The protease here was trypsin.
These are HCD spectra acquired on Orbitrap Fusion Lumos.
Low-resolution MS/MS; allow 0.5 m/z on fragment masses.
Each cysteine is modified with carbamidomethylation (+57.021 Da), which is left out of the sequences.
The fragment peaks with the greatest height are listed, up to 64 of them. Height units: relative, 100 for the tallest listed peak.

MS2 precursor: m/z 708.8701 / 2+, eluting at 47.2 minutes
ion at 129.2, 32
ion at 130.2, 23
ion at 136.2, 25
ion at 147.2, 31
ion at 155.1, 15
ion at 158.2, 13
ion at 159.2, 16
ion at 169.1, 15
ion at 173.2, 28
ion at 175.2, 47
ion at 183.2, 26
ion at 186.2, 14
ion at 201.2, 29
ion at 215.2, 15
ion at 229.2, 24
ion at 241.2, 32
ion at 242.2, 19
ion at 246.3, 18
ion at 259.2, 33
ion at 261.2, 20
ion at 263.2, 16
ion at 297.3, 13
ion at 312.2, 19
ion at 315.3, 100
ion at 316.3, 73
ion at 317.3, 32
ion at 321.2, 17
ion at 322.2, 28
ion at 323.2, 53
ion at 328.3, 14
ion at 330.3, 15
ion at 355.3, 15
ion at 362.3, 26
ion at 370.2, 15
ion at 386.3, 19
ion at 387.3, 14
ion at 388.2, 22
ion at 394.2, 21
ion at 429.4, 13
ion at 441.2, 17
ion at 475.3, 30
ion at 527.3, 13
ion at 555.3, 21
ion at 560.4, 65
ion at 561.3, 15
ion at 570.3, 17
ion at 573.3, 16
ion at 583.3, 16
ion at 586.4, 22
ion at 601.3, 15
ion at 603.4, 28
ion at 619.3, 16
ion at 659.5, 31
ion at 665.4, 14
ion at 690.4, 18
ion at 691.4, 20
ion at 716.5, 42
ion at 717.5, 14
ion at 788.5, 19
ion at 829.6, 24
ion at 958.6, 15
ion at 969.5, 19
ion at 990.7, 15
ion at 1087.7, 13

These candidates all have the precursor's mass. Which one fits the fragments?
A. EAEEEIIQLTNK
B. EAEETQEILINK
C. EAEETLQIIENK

Candidate A, EAEEEIIQLTNK.

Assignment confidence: 99%
Ions assigned:
y(1)-H2O+	129.2
y(1)+	147.2
a(2)+	173.2
b(2)-H2O+	183.2
b(2)+	201.2
y(2)+	261.2
b(3)-H2O+	312.2
b(3)+	330.3
y(3)+	362.3
b(4)-H2O+	441.2
y(4)+	475.3
b(5)-H2O+	570.3
y(5)-NH3+	586.4
y(5)+	603.4
y(6)+	716.5
y(6)+ isotope	717.5
y(7)+	829.6
y(8)+	958.6
y(9)+	1087.7